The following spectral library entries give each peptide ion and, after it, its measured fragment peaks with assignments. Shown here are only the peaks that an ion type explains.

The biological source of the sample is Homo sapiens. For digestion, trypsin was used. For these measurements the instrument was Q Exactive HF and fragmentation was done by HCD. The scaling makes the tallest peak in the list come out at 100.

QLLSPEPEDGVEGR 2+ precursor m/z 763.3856
173.129	12	internal LS-28
175.120	23	y1
183.114	8	internal LS-18
199.108	10	internal PE-28
201.125	13	internal LS
214.157	53	a2
224.141	19	b2-18
225.127	8	b2-17
227.104	19	internal PE
232.142	12	y2
242.151	44	b2
337.231	12	b3-18
338.213	16	b3-17
355.239	33	b3
424.262	14	b4-18
425.244	17	b4-17
429.703	15	y8^2
442.268	7	b4
517.275	46	y5
542.756	7	y10^2
586.276	8	y11^2
632.305	11	y6
754.381	29	precursor-18^2
754.876	31	precursor-17^2
858.401	76	y8
987.451	10	y9
1084.497	100	y10
1171.536	48	y11
1284.616	32	y12
Confidence: 99%

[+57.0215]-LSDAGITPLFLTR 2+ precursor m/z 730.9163
120.082	26	imm(F)
143.119	100	a1
175.119	11	y1
197.131	4	internal IT-18
215.141	5	internal IT
240.137	3	b2-18
258.148	13	b2
355.162	9	b3-18
373.173	15	b3
444.207	8	b4
501.232	13	b5
536.328	4	y4
746.462	29	y6
847.507	37	y7
960.593	10	y8
1017.616	31	y9
1088.649	19	y10
1203.688	29	y11
1290.715	22	y12
Confidence: 85%